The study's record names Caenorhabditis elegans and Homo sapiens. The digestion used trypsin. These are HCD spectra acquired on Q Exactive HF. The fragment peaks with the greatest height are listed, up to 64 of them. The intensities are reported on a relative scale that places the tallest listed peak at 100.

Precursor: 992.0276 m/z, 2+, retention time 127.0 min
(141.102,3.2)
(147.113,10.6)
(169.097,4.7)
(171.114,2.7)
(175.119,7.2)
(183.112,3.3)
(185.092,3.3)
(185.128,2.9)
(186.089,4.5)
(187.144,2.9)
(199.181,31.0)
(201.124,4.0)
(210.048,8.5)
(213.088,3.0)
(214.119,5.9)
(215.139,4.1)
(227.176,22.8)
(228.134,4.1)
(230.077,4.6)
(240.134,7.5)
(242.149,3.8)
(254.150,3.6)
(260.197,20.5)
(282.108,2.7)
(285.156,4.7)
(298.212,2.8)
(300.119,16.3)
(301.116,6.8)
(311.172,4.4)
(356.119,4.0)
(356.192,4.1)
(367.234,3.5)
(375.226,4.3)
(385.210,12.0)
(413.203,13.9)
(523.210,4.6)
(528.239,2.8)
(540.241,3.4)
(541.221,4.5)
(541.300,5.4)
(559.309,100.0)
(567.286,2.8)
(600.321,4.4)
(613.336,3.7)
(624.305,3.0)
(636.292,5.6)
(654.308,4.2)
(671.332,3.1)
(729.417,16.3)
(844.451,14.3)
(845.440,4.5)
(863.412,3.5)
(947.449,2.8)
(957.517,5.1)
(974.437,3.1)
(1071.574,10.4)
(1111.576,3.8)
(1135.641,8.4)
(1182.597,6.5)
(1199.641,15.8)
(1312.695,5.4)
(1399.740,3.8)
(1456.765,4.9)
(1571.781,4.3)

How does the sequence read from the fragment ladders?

Precursor (2+) at m/z 992.0276: neutral mass 1982.041 Da.

The y ladder begins at 19.018 (water plus a proton) and is read from the C-terminus:
y1 147.113: +128.095 = K
y2 260.197: +113.084 = L/I
y3 375.226: +115.029 = D
y5 559.309: +184.083 = possibly P + S
y7 729.417: +170.108 = possibly A + V, or G + L/I
y8 844.451: +115.034 = D
y9 957.517: +113.066 = L/I
y10 1071.574: +114.057 = N
y11 1199.641: +128.067 = Q
y13 1399.740: +200.099 = possibly A + E, or L/I + S, or T + V
y14 1456.765: +57.025 = G
y15 1571.781: +115.016 = perhaps D
From the end of the y ladder to the whole peptide (MH+): 411.27 = a stretch of undetermined residues

With a proton (1.007) as the starting point, the b ladder from the N-terminus reads:
b2 227.176: +226.169 = perhaps L/I + L/I
b3 298.212: +71.036 = A
b 671.332: +373.120 = a stretch of undetermined residues

Joining the ladders at b 298.212 and y 1571.781: 114.06 = N
Joining the ladders at b 671.332 and y 1399.740: 87.02 = S
Joining the ladders at b 671.332 and y 1199.641: 113.08 = L/I

Sequence with mass gaps: {226.169}AN{115.016}GSLQNLD{170.108}{184.083}DLK. L stands for leucine or isoleucine, which have the same mass.

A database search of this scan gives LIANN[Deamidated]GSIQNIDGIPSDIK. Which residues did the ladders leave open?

- LI: calculated 226.168, observed 226.169
- N[Deamidated]: calculated 115.027, observed 115.016
- GI: calculated 170.106, observed 170.108
- PS: calculated 184.085, observed 184.083
The peptide's calculated mass is 1982.032 Da.

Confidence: probable, 95%
Annotated peaks: {"147.113": "y_1", "171.114": "int GI", "183.112": "int SI-H2O", "185.092": "int PS", "185.128": "int IA", "186.089": "int AN", "199.181": "a_2", "201.124": "int SI", "227.176": "b_2", "228.134": "int NI", "230.077": "int NN[Deamidated]", "242.149": "int IQ", "260.197": "y_2", "282.108": "int PSD-H2O", "298.212": "b_3", "300.119": "int PSD", "301.116": "int ANN[Deamidated]", "356.192": "int IQN", "375.226": "y_3", "413.203": "int IPSD", "541.300": "y_5-H2O", "559.309": "y_5", "567.286": "b_6-NH3", "600.321": "y_11^2", "654.308": "b_7-NH3", "671.332": "b_7", "729.417": "y_7", "844.451": "y_8", "957.517": "y_9", "1071.574": "y_10", "1182.597": "y_11-NH3", "1199.641": "y_11", "1312.695": "y_12", "1399.740": "y_13", "1456.765": "y_14", "1571.781": "y_15"}